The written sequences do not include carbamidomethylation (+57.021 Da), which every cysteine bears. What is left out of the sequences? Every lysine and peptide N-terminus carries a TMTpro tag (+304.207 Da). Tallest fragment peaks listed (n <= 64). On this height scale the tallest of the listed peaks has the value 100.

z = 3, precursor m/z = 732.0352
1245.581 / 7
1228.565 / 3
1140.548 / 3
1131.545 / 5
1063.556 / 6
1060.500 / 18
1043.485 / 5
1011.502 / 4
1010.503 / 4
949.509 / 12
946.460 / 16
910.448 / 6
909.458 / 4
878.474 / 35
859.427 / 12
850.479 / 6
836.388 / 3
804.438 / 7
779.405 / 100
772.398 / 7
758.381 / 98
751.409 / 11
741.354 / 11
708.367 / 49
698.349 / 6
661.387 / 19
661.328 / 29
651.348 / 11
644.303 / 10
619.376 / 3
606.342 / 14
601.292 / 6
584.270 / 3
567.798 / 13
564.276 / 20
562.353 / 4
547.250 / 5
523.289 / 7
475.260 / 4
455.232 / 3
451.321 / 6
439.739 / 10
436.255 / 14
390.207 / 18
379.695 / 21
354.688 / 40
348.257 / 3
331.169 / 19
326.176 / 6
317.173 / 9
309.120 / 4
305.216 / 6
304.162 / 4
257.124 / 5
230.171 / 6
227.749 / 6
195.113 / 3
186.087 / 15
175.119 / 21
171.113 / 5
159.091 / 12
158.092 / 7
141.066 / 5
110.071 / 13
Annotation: y1 +R 175.119, y2 +E 304.162, y4 +PY 564.276, y5 +P 661.328, y5 2+ 331.169, y6 +P 758.381, y6 2+ 379.695, y7 +T 859.427, y8 +S 946.460, y9 +N 1060.500, y10 +A 1131.545, y11 +N 1245.581, b1 +M 436.255, b2 +S 523.289, b3 +Q 651.348, b4 +G 708.367, b5 +A 779.405, b6 +V 878.474, b7 +A 949.509, b8 +N 1063.556, y1-NH3 158.092, y4-NH3 547.250, y5-NH3 644.303, y6-NH3 741.354, y9-NH3 1043.485, y11-NH3 1228.565, a5 751.409, a6 850.479, int(AV) 171.113, int(QG) 186.087, int(PP) 195.113, int(QGA) 257.124, int(PPPY) 455.232, int(PPPYE) 584.270, cleaved tag 305.216
Peptide call: MSQGAVANANSTPPPYER
Estimated confidence: 0.99
Other candidates: -
Mods: only the fixed ones; Molecular formula: C87[13C]7H149N25[15N]2O31S; Matched intensity: 71%; Bonds covered: 16 of 17; Protein: RNA-binding protein 14 (RBM14, Q96PK6); Termini: one end was not made by the enzyme; Order taken from the database: P15-Y16

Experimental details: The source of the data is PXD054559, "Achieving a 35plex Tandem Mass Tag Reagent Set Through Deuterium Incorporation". organism=Homo sapiens. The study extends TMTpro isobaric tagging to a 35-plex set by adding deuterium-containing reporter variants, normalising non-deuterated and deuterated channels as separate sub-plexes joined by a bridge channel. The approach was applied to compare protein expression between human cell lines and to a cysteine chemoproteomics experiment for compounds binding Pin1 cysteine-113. Sample details: material: cells. Protease for the digest: trypsin. Fragmentation was done with HCD.